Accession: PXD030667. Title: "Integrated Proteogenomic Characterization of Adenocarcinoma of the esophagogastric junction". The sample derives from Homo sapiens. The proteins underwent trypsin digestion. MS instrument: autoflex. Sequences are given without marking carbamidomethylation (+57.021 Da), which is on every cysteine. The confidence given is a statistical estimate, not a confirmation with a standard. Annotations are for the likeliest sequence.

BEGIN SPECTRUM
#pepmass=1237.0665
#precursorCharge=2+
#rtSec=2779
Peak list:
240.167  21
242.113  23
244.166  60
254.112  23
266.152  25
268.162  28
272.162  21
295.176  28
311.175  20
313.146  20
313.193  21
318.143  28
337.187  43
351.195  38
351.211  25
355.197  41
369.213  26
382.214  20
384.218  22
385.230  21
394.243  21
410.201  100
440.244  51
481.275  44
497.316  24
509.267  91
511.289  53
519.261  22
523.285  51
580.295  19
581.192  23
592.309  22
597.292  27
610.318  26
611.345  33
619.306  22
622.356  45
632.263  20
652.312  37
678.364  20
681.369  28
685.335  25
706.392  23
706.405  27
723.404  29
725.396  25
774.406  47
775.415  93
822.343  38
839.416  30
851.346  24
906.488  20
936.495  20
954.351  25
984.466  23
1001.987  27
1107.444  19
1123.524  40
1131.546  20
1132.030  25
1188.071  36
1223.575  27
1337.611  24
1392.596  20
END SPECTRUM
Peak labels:
244.166  y2
652.312  y6
268.162  b3
355.197  b4
523.285  b6
622.356  b7
723.404  b8
384.218  y4-H3PO4
497.316  y5-H3PO4
611.345  y7-H3PO4
774.406  y8-H3PO4
1131.546  y24-H3PO4^2+
337.187  b4-H2O
240.167  a3
1188.071  parent-H3PO4^2+
242.113  internal-PGS
272.162  internal-AVT
369.213  internal-PAVT
410.201  internal-PGSPA
511.289  internal-PAVTAA
Proposed sequence: IPGSPAVTAASSNTDMTYGGLAS(+79.97)PK (confidence 0.99)
Mass error: -2.4 ppm; Share of listed intensity explained: 38%; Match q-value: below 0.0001; Organism: Homo sapiens; Stretches of unproven order: I1-G3, P5-A6, A9-G19, G20-S23, P24-K25